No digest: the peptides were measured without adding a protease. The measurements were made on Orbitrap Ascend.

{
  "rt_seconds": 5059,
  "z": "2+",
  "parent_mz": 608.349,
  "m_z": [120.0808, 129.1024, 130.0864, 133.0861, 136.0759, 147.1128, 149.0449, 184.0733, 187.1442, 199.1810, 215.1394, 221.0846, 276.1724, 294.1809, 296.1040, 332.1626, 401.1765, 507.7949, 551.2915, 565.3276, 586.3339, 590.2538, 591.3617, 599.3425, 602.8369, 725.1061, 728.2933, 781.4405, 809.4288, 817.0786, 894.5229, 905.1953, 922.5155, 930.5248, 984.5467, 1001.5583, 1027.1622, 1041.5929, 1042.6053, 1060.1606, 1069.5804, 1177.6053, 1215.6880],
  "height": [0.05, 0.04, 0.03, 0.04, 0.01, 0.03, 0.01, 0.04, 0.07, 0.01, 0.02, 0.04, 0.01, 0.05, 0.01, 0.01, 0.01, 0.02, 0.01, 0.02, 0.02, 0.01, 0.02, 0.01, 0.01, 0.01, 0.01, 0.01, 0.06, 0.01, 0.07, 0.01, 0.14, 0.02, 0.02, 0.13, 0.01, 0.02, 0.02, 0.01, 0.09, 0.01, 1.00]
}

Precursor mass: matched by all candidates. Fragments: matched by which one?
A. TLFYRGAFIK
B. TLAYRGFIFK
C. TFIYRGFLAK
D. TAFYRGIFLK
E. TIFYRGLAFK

B
b and y ion matches: 5 for A, 8 for B, 2 for C, 3 for D and 6 for E.

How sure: confident
Fragment annotation:
prec 1215.6880
b8 922.5155
y8 1001.5583
b9 1069.5804
a2 187.1442
a8 894.5229
b7 809.4288
y2 294.1809
immonium F 120.0808
y1-H2O 129.1024
y1 147.1128
y1-NH3 130.0864
y7 930.5248
b2 215.1394
a9 isotope 1042.6053
a9 1041.5929
a7 781.4405
immonium Y 136.0759
y2-H2O 276.1724
prec-H2O^2+ 599.3425